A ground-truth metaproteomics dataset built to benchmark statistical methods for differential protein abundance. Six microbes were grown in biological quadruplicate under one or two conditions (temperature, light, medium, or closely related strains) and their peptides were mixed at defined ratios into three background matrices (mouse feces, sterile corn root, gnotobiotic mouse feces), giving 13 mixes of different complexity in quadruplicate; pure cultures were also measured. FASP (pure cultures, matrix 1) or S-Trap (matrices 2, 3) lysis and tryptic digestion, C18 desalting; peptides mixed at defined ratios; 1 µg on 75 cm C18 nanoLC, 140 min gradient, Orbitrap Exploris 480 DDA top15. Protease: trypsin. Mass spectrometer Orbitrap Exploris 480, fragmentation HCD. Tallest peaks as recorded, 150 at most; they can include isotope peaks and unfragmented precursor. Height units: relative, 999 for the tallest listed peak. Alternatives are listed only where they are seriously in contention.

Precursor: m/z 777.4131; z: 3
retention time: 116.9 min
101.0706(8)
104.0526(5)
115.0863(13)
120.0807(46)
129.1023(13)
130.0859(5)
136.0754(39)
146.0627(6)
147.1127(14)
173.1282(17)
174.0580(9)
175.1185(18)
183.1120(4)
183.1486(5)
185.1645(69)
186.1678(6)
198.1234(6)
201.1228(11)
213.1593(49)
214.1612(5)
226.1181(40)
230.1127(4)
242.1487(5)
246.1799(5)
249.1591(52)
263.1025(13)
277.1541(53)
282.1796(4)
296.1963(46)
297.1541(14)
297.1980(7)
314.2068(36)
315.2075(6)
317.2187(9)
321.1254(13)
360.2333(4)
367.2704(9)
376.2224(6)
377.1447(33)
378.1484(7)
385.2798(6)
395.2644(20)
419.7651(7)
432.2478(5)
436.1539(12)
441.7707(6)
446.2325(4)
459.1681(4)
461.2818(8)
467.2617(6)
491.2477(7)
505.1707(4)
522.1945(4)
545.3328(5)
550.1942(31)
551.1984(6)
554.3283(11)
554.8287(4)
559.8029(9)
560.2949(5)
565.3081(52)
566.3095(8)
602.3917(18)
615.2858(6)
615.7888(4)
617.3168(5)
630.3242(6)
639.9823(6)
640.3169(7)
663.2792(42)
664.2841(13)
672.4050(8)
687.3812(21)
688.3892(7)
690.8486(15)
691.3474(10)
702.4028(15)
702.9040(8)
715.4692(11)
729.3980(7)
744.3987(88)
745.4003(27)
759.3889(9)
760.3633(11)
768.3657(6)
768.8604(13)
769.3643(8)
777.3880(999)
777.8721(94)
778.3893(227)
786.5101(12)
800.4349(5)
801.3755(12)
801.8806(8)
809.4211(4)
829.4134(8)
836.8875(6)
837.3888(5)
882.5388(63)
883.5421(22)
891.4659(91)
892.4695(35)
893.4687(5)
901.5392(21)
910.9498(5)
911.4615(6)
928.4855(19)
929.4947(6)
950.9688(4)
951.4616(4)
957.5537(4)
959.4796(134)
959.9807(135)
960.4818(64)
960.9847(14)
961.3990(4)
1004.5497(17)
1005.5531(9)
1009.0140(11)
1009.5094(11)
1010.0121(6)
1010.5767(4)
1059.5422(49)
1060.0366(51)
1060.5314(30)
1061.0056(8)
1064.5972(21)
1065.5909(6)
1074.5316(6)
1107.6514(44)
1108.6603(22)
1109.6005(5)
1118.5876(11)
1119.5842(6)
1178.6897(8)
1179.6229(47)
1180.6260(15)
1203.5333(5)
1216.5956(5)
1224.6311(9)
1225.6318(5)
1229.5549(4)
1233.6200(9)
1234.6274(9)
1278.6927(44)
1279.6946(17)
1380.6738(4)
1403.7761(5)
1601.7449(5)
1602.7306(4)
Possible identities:
1. LVTVPYANDREDLEGLLDAVK	confident, 99%
Modified residues: none
Elemental formula: C103H168N26O35
Error: +0.4 ppm
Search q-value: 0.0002
Protein: Histidinol-phosphate aminotransferase (hisC3, Q1MJ83)
Location: 133-153
Neutral mass: 2329.217 Da
Stretches of unproven order: L1-V2, A7-R10, E11-D12, L13-L16
Peak assignments: 147.1127: y1 +K; 246.1799: y2 +V; 317.2187: y3 +A; 432.2478: y4 +D; 545.3328: y5 +L; 957.5537: y9; 829.4134: y15(2+); 910.9498: y16(2+) +Y; 959.4796: y17(2+) +P; 1009.0140: y18(2+) +V; 1059.5422: y19(2+) +T; 213.1593: b2 +LV; 314.2068: b3 +T; 565.3081: b10(2+); 129.1023: y1-H2O; 130.0859: y1-NH3; 950.9688: y17-NH3(2+); 296.1963: b3-H2O; 395.2644: b4-H2O; 185.1645: a2; 136.0754: immonium Y; 186.1678: a2 iso1; 214.1612: b2 iso1; 297.1980: b3-H2O iso1; 315.2075: b3 iso1; 959.9807: y17(2+) iso1; 960.4818: y17(2+) iso2; 960.9847: y17(2+) iso3; 1009.5094: y18(2+) iso1; 1010.0121: y18(2+) iso2; 1060.0366: y19(2+) iso1; 1060.5314: y19(2+) iso2
Probably co-isolated: YLVDYDAIGATLIK, 2+, precursor 777.92. Ions: 277.1541: b2; 376.2224: b3; 491.2477: b4; 715.4692: y7; 786.5101: y8; 901.5392: y9; 1064.5972: y10; 1179.6229: y11; 1278.6927: y12